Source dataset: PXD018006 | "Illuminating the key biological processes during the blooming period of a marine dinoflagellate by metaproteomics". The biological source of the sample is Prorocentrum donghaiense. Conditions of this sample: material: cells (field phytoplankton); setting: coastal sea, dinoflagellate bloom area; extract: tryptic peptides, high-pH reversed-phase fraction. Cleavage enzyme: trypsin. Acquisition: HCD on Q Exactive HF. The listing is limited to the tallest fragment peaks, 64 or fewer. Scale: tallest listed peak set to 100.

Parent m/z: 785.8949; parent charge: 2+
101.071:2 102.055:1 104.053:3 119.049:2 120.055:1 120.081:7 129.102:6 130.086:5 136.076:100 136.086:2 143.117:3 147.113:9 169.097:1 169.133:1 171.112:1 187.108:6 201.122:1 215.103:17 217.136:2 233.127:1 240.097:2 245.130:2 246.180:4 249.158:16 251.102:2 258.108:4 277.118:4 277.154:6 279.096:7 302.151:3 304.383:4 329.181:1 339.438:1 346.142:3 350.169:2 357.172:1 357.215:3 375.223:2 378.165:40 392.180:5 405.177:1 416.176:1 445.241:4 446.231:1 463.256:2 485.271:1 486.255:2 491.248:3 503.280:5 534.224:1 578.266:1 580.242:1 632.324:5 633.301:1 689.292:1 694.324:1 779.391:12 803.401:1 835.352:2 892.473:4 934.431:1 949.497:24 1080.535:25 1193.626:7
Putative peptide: VDYIMGLFEQEVK (99%)
Theoretical neutral mass: 1569.7749 Da; Precursor mass error: +0.2 ppm; Matched intensity: 90%; Backbone bonds with an ion: 11 of 12; Residues the ladder does not order: V1-D2
Peak labels:
101.071 2 imm(Q)
102.055 1 imm(E)
104.053 3 imm(M)
119.049 2 ?
120.055 1 ?
120.081 7 imm(F)
129.102 6 y1-H2O
130.086 5 y1-NH3
136.076 100 imm(Y)
136.086 2 ?
143.117 3 internal GL-CO
147.113 9 y1
169.097 1 ?
169.133 1 ?
171.112 1 internal GL
187.108 6 a2
201.122 1 ?
215.103 17 b2
217.136 2 internal IM-CO
233.127 1 ?
240.097 2 internal EQ-H2O
245.130 2 internal IM
246.180 4 y2
249.158 16 internal YI-CO
251.102 2 internal DY-CO
258.108 4 internal EQ
277.118 4 internal FE
277.154 6 internal YI
279.096 7 internal DY
302.151 3 internal IMG
304.383 4 ?
329.181 1 ?
339.438 1 ?
346.142 3 ?
350.169 2 a3
357.172 1 ?
357.215 3 y3-H2O
375.223 2 y3
378.165 40 b3
392.180 5 internal DYI
405.177 1 internal FEQ
416.176 1 ?
445.241 4 ?
446.231 1 ?
463.256 2 a4
485.271 1 y4-H2O
486.255 2 y4-NH3
491.248 3 b4
503.280 5 y4
534.224 1 ?
578.266 1 ?
580.242 1 ?
632.324 5 y5
633.301 1 ?
689.292 1 ?
694.324 1 ?
779.391 12 y6
803.401 1 ?
835.352 2 ?
892.473 4 y7
934.431 1 ?
949.497 24 y8
1080.535 25 y9
1193.626 7 y10